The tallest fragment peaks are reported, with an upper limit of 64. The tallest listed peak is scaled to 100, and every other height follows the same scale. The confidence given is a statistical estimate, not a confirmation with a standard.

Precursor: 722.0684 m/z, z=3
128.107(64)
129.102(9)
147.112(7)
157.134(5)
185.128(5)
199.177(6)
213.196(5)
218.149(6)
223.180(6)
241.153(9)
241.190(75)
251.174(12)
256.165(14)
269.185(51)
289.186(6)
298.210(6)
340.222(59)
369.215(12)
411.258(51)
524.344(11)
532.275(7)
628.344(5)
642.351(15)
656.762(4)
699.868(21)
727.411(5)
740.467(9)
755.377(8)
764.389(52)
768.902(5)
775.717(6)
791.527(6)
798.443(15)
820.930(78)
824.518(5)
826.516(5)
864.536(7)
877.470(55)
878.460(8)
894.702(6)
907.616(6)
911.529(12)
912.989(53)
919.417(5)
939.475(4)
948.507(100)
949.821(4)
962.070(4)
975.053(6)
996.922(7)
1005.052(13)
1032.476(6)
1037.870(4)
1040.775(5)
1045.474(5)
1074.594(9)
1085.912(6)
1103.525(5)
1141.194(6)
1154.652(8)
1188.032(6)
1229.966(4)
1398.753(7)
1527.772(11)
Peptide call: [Acetyl]-LLAALLEDEGGSGRPLLQAAK
Estimated confidence: 0.99
Molecular formula: C95H162N26O31
Calculated mass: 2163.1899 Da
Error: -3.0 ppm
Bond coverage: 13 of 20
Order taken from the database: G10-R14, P15-Q18
Fragment ions:
128.107  a1
129.102  y1-H2O
147.112  y1
157.134  internal-LA-CO
185.128  internal-LA
218.149  y2
241.190  a2
251.174  b2-H2O
256.165  internal-LAA
269.185  b2
289.186  y3
298.210  internal-ALL
340.222  b3
411.258  b4
524.344  b5
642.351  y13++
699.868  y14++
740.467  y7
755.377  y15-H2O++
764.389  y15++
820.930  y16++
877.470  y17++
912.989  y18++
948.507  y19++
1005.052  y20++
1154.652  y12
1527.772  y15

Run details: Sample species: Homo sapiens. Digest: trypsin. Fragmentation = HCD.